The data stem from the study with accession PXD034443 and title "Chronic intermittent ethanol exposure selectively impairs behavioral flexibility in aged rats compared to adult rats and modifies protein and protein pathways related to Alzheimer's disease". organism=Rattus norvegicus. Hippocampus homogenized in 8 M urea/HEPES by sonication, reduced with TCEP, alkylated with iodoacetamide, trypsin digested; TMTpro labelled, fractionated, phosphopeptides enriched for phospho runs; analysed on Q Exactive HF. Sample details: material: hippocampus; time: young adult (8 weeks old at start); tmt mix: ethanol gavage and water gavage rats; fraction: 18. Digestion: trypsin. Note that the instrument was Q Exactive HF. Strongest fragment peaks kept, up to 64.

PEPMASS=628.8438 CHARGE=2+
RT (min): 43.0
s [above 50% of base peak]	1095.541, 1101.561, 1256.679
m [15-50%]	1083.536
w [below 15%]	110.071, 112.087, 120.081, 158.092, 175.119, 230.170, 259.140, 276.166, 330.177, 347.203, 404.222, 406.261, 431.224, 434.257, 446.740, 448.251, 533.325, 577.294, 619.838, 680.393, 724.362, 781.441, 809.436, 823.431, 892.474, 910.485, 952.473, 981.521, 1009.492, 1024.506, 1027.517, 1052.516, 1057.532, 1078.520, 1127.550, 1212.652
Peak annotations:
175.119 → y1 +R
276.166 → y2 +T
347.203 → y3 +A
448.251 → y4 +T
577.294 → y5 +E
724.362 → y6 +F
823.431 → y7 +V
434.257 → b1 +(tmtpro)-E
533.325 → b2 +V
680.393 → b3 +F
809.436 → b4 +E
910.485 → b5 +T
981.521 → b6 +A
158.092 → y1-NH3
259.140 → y2-NH3
330.177 → y3-NH3
431.224 → y4-NH3
892.474 → b5-H2O
406.261 → a1
781.441 → a4
619.838 → precursor-H2O 2+
1256.679 → precursor
112.087 → immonium R-NH3
120.081 → immonium F
First choice: (tmtpro)-EVFETATR
Confidence: 0.99
Calculated monoisotopic mass: 1255.6733 Da
Share of listed intensity explained: 42%
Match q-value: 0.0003
Protein: Rho-related GTP-binding protein RhoB (Rhob, P62747)
Protein positions: 169-176
Protein's organism: Rattus norvegicus